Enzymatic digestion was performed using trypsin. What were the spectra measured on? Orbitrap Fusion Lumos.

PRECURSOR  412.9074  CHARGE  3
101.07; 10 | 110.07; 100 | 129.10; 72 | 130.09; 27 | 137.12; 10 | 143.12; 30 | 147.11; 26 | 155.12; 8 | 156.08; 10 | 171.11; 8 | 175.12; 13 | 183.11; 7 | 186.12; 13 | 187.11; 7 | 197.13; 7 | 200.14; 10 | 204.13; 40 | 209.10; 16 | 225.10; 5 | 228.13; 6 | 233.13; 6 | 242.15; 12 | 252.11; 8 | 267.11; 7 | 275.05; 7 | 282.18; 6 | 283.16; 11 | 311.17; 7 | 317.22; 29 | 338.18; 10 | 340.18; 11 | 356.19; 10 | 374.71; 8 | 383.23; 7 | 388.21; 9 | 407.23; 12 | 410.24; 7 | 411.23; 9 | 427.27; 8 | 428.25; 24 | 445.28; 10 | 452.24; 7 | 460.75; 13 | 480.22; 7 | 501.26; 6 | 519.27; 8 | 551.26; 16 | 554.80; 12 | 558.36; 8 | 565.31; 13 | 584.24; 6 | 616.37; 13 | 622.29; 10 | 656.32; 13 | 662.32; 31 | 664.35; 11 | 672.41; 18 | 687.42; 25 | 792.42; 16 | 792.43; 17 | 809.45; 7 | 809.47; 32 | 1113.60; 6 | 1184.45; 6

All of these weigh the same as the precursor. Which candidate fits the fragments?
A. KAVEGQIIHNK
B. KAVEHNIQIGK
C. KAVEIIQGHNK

Result: B, KAVEHNIQIGK. b and y ions matched: 5 for A, 15 for B and 5 for C.

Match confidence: confident
Fragment assignments:
101.07 → immonium Q
110.07 → immonium H
129.10 → y1-H2O
130.09 → y1-NH3
143.12 → AV-CO internal
147.11 → y1
171.11 → AV internal
183.11 → b2-NH3
186.12 → y2-H2O
187.11 → y2-NH3
200.14 → b2
204.13 → y2
228.13 → NI internal
242.15 → IQ internal
252.11 → HN internal
267.11 → EH internal
282.18 → b3-NH3
283.16 → b5²⁺
317.22 → y3
340.18 → b6²⁺
356.19 → NIQ internal
388.21 → b7-NH3²⁺
407.23 → precursor-NH3³⁺
410.24 → b4-H2O
411.23 → b4-NH3
427.27 → y4-H2O
428.25 → b4
445.28 → y4
452.24 → b8-NH3²⁺
460.75 → b8²⁺
480.22 → VEHN internal
554.80 → y10²⁺
558.36 → y5
565.31 → b5
662.32 → b6-NH3
672.41 → y6
792.43 → b7
809.47 → y7